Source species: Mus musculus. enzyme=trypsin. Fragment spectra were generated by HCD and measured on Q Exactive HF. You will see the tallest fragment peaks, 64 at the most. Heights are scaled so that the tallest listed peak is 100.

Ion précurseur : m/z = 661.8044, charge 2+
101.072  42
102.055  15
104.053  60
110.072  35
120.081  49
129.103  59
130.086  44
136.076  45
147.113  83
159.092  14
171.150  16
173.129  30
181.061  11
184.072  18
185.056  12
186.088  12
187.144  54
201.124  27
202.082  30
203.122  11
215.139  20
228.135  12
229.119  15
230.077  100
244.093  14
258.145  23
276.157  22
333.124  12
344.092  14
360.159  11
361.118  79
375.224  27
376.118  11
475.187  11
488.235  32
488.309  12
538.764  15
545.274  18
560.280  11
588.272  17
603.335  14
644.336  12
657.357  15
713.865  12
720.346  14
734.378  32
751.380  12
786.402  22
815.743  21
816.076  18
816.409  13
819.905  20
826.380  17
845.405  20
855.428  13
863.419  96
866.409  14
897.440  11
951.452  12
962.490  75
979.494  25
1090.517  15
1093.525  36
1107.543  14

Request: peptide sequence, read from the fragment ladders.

From precursor m/z 661.8044 and charge 2+, the neutral mass comes to 1321.594 Da.

In the y series, reading runs from the C-terminus and begins at water plus a proton (19.018):
y1 147.113: +128.095 = K
y2 276.157: +129.044 = E
y3 375.224: +99.067 = V
y4 488.309: +113.085 = L/I
y5 603.335: +115.026 = D
y6 734.378: +131.043 = M
y7 863.419: +129.041 = E
y8 962.490: +99.071 = V
y9 1093.525: +131.035 = M
Step from the last y ion to MH+: 229.08 = perhaps D + N (order unknown)

b series read N-terminus first; origin at a proton (1.007):
b2 230.077: +229.070 = perhaps D + N (order unknown)
b3 361.118: +131.041 = M

Together the steps give {229.070}MVEMDLVEK, with each open stretch written as its mass. L stands for leucine or isoleucine, which have the same mass.

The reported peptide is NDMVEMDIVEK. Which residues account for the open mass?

- ND: calculated 229.070, observed 229.070
The peptide's calculated mass is 1321.589 Da.

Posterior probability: 99%
What each peak is:
E immonium	102.055
M immonium	104.053
y1-H2O+	129.103
y1-NH3+	130.086
y1+	147.113
int. VE-CO	201.124
a2+	202.082
int. VE	229.119
b2+	230.077
y2-H2O+	258.145
y2+	276.157
a3+	333.124
b3-NH3+	344.092
int. MVE	360.159
b3+	361.118
y3+	375.224
int. EMD	376.118
int. DMVE	475.187
y4+	488.309
y5+	603.335
y6+	734.378
y7-H2O+	845.405
y7+	863.419
y8+	962.490
y9+	1093.525